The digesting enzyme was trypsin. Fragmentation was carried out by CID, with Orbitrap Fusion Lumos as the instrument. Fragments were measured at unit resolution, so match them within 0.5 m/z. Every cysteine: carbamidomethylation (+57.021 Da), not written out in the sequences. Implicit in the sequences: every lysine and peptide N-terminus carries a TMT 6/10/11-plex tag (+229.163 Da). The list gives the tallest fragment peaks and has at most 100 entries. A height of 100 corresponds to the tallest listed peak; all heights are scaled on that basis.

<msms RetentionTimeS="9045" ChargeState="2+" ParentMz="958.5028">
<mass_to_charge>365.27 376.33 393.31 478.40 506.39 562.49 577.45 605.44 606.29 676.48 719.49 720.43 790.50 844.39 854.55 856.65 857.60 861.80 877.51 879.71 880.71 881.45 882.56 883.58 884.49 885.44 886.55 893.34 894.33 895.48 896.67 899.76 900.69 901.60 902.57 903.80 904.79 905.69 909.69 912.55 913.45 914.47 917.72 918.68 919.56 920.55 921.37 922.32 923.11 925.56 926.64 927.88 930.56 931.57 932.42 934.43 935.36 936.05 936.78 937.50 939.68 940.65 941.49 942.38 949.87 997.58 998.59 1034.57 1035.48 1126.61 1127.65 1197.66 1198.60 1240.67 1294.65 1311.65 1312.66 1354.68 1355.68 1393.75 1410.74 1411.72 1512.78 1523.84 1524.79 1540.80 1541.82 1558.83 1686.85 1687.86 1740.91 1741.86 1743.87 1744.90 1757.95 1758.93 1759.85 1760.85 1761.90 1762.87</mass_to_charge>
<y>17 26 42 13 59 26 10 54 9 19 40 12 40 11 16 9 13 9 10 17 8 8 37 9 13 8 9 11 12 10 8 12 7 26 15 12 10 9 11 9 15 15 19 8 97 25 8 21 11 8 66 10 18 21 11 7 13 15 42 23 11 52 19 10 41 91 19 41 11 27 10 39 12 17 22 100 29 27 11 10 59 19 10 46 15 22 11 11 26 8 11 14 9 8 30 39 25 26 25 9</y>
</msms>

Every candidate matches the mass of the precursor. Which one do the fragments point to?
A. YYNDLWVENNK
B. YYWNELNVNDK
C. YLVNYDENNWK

The answer is YLVNYDENNWK, option C. A count of matched b and y ions gives 5 for A, 8 for B and 20 for C.

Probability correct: 99%
Peaks accounted for: a1 = 365.27, y1 = 376.33, b1 = 393.31, a2 = 478.40, b2 = 506.39, y2 = 562.49, a3 = 577.45, b3 = 605.44, b3 isotope = 606.29, y3 = 676.48, b4 = 719.49, b4 isotope = 720.43, y4 = 790.50, a5 = 854.55, b5 = 882.56, b5 isotope = 883.58, y5 = 919.56, y5 isotope = 920.55, precursor-18(2+) = 949.87, b6 = 997.58, b6 isotope = 998.59, y6 = 1034.57, y6 isotope = 1035.48, b7 = 1126.61, b7 isotope = 1127.65, y7 = 1197.66, y7 isotope = 1198.60, b8 = 1240.67, y8-17 = 1294.65, y8 = 1311.65, y8 isotope = 1312.66, b9 = 1354.68, b9 isotope = 1355.68, y9-17 = 1393.75, y9 = 1410.74, y9 isotope = 1411.72, a10 = 1512.78, y10 = 1523.84, y10 isotope = 1524.79, b10 = 1540.80, b10 isotope = 1541.82